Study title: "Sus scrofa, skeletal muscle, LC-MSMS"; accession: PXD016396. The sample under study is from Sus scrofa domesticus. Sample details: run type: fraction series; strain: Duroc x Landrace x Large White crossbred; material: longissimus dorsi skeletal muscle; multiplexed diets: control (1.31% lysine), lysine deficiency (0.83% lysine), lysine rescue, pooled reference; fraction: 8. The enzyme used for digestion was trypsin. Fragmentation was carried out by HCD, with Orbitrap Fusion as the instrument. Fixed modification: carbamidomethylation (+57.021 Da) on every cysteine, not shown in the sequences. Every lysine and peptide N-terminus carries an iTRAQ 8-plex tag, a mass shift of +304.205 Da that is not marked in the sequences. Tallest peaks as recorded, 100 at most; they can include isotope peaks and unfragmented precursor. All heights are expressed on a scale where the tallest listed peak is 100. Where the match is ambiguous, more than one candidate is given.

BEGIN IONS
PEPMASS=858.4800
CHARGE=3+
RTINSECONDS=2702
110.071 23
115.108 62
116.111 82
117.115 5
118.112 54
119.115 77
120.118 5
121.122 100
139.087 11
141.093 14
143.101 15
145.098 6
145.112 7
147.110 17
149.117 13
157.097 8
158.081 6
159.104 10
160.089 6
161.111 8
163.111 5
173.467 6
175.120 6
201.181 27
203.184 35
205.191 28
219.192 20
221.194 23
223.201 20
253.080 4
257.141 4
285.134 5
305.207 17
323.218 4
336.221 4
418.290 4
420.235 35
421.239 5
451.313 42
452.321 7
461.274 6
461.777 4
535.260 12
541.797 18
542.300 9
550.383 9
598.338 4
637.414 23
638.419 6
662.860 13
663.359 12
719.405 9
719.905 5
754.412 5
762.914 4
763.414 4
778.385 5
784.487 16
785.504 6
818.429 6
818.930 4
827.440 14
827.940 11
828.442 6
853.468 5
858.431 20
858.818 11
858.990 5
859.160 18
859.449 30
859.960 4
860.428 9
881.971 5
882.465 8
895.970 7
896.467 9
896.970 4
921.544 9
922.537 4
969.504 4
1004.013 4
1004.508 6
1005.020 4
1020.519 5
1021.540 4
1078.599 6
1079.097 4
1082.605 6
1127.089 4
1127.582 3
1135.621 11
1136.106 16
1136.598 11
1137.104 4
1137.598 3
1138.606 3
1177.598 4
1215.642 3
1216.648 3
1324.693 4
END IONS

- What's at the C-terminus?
  Lysine (K)

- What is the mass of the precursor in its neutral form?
  Multiplying (m/z − 1.00728) by 3 gives a neutral mass of 2572.418 Da.

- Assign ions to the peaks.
  451.31,y1 +K
550.38,y2 +V
637.41,y3 +S
784.49,y4 +F
921.54,y5 +H
461.27,y5++
818.43,b9-NH3++
1004.01,b12-NH3++
110.07,H immonium
115.11,reporter ion
116.11,reporter ion
117.12,reporter ion
118.11,reporter ion
119.12,reporter ion
120.12,reporter ion
121.12,reporter ion
452.32,y1 isotope
461.78,y5++ isotope
638.42,y3 isotope
818.93,b9-NH3++ isotope
1004.51,b12-NH3++ isotope

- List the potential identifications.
  NDKDIELSEHFSVK
Posterior probability: 99%

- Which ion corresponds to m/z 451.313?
  m/z 451.313 = y1; the last residue (K), charge 1+.